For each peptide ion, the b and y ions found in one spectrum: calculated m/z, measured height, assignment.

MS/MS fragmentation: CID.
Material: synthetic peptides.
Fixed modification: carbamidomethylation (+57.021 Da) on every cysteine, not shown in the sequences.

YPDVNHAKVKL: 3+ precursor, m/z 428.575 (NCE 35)
132.102 3 y1
244.184 1 y4^2
260.197 6 y2
261.123 7 b2
279.702 4 y5^2
348.232 5 y6^2
359.265 2 y3
363.664 15 b6^2
376.150 3 b3
399.182 6 b7^2
405.253 5 y7^2
454.787 7 y8^2
487.360 4 y4
512.764 49 b9^2
558.397 4 y5
560.827 100 y10^2
576.812 17 b10^2
726.321 3 b6

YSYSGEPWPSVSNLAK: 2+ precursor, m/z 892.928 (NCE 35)
501.198 2 b4
532.309 8 y5
549.801 2 y10^2
631.377 2 y6
687.262 11 b6
718.409 2 y7
767.880 9 y14^2
784.315 2 b7
815.462 41 y8
970.394 15 b8
1001.541 4 y9
1098.594 100 y10
1227.637 5 y11
1253.547 5 b11
1284.658 8 y12
1371.690 5 y13
1567.706 1 b14
1638.743 2 b15

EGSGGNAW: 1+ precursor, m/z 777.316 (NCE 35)
390.177 13 y3
502.189 27 b6
504.220 13 y5
573.226 100 b7
591.252 40 y6

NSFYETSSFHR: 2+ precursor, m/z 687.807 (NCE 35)
202.082 2 b2
312.178 11 y2
349.151 41 b3
432.204 2 y7^2
459.246 15 y3
512.214 7 b4
513.736 12 y8^2
546.278 25 y4
587.270 72 y9^2
630.786 26 y10^2
633.310 44 y5
641.257 7 b5
734.358 75 y6
742.304 4 b6
829.336 2 b7
863.401 89 y7
1026.464 100 y8
1063.437 1 b9
1173.532 19 y9
1200.496 14 b10

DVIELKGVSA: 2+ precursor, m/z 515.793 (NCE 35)
177.087 41 y2
215.103 40 b2
328.187 25 b3
333.177 11 y4
349.708 1 b6^2
378.219 1 b7^2
408.745 97 y8^2
427.753 6 b8^2
457.229 26 b4
458.279 9 y9^2
461.272 30 y5
471.269 26 b9^2
570.313 29 b5
574.356 38 y6
698.408 13 b6
703.398 73 y7
755.430 3 b7
816.483 85 y8
854.498 100 b8
941.530 7 b9

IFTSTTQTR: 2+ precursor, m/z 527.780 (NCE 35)
261.160 32 b2
276.167 4 y2
362.207 12 b3
397.704 4 y7^2
404.225 4 y3
505.273 16 y4
606.321 12 y5
693.353 20 y6
794.400 100 y7

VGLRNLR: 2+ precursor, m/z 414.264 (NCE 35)
157.097 8 b2
175.119 61 y1
213.645 2 b4^2
270.181 4 b3
279.677 8 y4^2
288.203 16 y2
327.208 2 b6^2
336.219 18 y5^2
364.730 29 y6^2
402.246 45 y3
426.282 17 b4
540.325 34 b5
558.347 5 y4
653.409 100 b6
671.431 44 y5
728.453 3 y6

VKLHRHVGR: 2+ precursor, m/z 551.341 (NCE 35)
175.119 9 y1
228.171 6 b2
232.140 6 y2
234.638 4 y4^2
312.688 7 y5^2
331.209 15 y3
341.255 11 b3
381.218 11 y6^2
386.240 11 b6^2
435.775 11 b7^2
437.760 57 y7^2
464.285 17 b8^2
468.268 100 y4
478.314 20 b4
501.807 9 y8^2
624.369 17 y5
634.415 30 b5
761.428 4 y6
771.474 7 b6
870.542 15 b7
874.512 6 y7
927.564 56 b8

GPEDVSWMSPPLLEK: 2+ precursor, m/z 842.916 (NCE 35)
276.155 5 y2
284.124 1 b3
389.239 19 y3
399.151 5 b4
498.219 13 b5
502.324 1 y4
550.794 2 y9^2
585.251 4 b6
599.376 7 y5
696.429 100 y6
701.358 1 y12^2
765.879 3 y13^2
771.331 10 b7
783.461 1 y7
814.405 12 y14^2
902.371 3 b8
914.502 21 y8
989.403 40 b9
1086.456 4 b10
1100.581 15 y9
1187.613 44 y10
1286.681 6 y11
1296.593 25 b12
1401.708 4 y12
1409.677 13 b13
1538.720 7 b14

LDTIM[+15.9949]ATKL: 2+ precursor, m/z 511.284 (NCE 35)
229.118 22 b2
260.197 22 y2
330.166 5 b3
361.245 8 y3
397.228 16 y7^2
432.282 24 y4
443.250 8 b4
445.736 100 b8^2
454.742 14 y8^2
579.317 30 y5
590.285 22 b5
661.323 11 b6
692.401 8 y6
762.370 62 b7
793.449 43 y7
890.465 35 b8
908.476 8 y8

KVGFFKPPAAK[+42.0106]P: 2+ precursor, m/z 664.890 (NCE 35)
228.171 1 b2
285.192 2 b3
286.176 3 y2
357.213 5 y3
402.742 1 b7^2
428.250 1 y4
432.261 6 b4
451.268 2 b8^2
525.303 1 y5
551.308 2 y10^2
579.329 9 b5
600.842 4 y11^2
607.358 100 b11^2
622.356 10 y6
707.424 9 b6
750.451 2 y7
804.477 1 b7
897.519 4 y8
901.529 2 b8
972.567 4 b9
1043.604 4 b10
1044.588 4 y9
1101.609 10 y10
1200.678 5 y11
1213.709 2 b11